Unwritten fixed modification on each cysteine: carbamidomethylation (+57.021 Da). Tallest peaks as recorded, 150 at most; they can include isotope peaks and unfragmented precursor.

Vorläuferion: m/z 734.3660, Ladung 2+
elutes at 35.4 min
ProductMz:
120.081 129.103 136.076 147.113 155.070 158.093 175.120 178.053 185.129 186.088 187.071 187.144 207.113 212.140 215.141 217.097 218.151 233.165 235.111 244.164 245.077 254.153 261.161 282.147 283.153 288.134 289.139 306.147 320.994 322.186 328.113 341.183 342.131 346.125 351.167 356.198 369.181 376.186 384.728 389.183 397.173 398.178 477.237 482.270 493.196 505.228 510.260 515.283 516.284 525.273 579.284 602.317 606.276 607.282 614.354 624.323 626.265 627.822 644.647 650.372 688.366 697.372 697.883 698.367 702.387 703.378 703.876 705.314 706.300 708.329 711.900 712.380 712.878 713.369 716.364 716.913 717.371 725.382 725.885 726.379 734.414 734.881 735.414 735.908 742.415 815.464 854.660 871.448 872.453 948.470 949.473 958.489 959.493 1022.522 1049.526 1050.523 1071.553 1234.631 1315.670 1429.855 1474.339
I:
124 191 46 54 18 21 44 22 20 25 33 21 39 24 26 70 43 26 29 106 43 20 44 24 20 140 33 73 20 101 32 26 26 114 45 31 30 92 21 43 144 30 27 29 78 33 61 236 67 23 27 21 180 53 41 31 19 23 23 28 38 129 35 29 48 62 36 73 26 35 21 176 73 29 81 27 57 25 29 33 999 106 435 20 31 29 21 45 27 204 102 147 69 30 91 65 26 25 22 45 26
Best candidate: (pyro)-QVADLSEQVPEAAK, probability 99%
Elemental formula: C63H102N16O24; Monoisotopic mass: 1466.7253 Da; Explained intensity: 20%; Cleavages seen: 9 of 13; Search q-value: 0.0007; Observed mass: 1466.717 Da; Stretches of unproven order: Q1-A3, P10-A12
Peak annotations:
- y1-H2O, 129.10
- y1, 147.11
- y2, 218.15
- a3, 254.15
- b3, 282.15
- a4, 369.18
- b4, 397.17
- b4 13C, 398.18
- b5, 510.26
- y5, 515.28
- y5 13C, 516.28
- b6-H2O, 579.28
- y6, 614.35
- b7-H2O, 708.33
- y7-NH3, 725.38
- y7, 742.42
- y8, 871.45
- y8 13C, 872.45
- y9, 958.49
- y9 13C, 959.49

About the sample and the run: Proteins were digested with trypsin. Measured on LTQ Orbitrap Elite (HCD).